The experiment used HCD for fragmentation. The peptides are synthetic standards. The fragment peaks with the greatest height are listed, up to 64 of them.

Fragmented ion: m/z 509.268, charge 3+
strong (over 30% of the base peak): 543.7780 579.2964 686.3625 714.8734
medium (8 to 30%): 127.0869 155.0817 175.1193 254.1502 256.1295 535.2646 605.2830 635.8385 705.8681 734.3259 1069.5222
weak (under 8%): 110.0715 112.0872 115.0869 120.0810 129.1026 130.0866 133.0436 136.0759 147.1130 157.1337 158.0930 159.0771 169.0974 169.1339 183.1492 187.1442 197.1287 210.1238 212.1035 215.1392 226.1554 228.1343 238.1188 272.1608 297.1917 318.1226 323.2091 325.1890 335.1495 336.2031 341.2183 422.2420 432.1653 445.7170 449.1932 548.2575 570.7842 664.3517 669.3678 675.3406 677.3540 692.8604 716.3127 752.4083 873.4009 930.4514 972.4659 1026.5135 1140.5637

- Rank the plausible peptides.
  PGTLAPVREGVNC(cam)R - confident

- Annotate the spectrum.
  112.0872 = imm(R-NH3), 127.0869 = a2, 133.0436 = imm(C(cam)), 155.0817 = b2, 158.0930 = y1-NH3, 159.0771 = int(GT), 169.0974 = int(AP), 169.1339 = int(PV-CO), 175.1193 = y1, 187.1442 = int(TL-CO), 197.1287 = int(PV), 215.1392 = int(TL), 228.1343 = a3, 238.1188 = b3-H2O, 254.1502 = int(GTL-H2O), 256.1295 = b3, 272.1608 = int(GTL), 318.1226 = y2-NH3, 335.1495 = y2, 422.2420 = b5-H2O, 432.1653 = y3-NH3, 445.7170 = y7++, 449.1932 = y3, 535.2646 = y9-NH3++, 543.7780 = y9++, 548.2575 = y4, 570.7842 = y10-NH3++, 579.2964 = y10++, 605.2830 = y5, 635.8385 = y11++, 677.3540 = y12-H2O++, 686.3625 = y12++, 705.8681 = y13-H2O++, 714.8734 = y13++, 716.3127 = y6-H2O, 734.3259 = y6, 873.4009 = y7-NH3, 972.4659 = y8-NH3, 1069.5222 = y9-NH3, 1140.5637 = y10-NH3

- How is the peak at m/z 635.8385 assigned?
  m/z 635.8385 is y11++: the last 11 residues (LAPVREGVNCR), charge 2+.